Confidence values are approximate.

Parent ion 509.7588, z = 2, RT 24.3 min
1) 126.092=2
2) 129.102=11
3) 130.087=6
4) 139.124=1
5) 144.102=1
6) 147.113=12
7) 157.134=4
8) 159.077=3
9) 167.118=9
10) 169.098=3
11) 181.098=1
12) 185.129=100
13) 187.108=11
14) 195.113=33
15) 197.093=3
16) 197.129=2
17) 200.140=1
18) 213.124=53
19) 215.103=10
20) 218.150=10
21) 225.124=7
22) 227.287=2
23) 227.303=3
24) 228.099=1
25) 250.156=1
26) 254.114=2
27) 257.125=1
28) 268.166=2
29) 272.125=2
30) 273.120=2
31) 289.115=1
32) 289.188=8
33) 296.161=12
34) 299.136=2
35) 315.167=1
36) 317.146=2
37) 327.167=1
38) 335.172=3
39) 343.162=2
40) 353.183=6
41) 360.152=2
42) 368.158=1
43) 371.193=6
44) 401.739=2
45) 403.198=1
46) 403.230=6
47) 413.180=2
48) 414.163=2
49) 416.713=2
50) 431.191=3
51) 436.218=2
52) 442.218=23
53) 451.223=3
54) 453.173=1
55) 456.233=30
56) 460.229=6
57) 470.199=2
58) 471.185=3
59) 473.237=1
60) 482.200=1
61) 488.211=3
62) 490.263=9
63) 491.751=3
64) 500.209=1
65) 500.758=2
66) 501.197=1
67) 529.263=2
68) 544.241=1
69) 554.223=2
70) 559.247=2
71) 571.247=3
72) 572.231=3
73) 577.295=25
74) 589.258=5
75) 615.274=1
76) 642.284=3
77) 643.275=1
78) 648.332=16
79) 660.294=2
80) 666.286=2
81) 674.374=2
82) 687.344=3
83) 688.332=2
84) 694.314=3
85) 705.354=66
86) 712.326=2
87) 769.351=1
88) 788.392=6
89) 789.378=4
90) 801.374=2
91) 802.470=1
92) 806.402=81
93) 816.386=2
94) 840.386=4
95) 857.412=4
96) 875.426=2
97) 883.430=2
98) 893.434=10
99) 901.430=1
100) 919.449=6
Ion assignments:
a2: 185.129
y9: 806.402
y8: 705.354
b2: 213.124
b2-18: 195.113
y6: 577.295
y7: 648.332
y1: 147.113
b3-18: 296.161
y1-18: 129.102
y2: 218.150
y10: 893.434
y5: 490.263
y3: 289.188
y4: 403.230
y9-18: 788.392
y1-17: 130.087
b4: 371.193
y8^2: 353.183
y9-17: 789.378
internal-TG: 159.077
y8-18: 687.344
parent-18^2: 500.758
y10-18: 875.426
y8-17: 688.332
b6: 529.263
internal-ASSN: 360.152
b8-18: 712.326
internal-STGA: 317.146
internal-SNA: 273.120
b1: 126.092
b9: 801.374
y5-17: 473.237
internal-SSN: 289.115
internal-NAA: 257.125
y2-18: 200.140
Ranking:
#1 [Delta:H(2)C(2)]-VSTGASSNAAK (likely)

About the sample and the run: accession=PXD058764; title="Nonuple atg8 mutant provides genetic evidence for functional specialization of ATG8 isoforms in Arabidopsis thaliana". Sample species: Arabidopsis thaliana. enzyme=trypsin. MS instrument: Orbitrap Exploris 480 | fragmentation: HCD.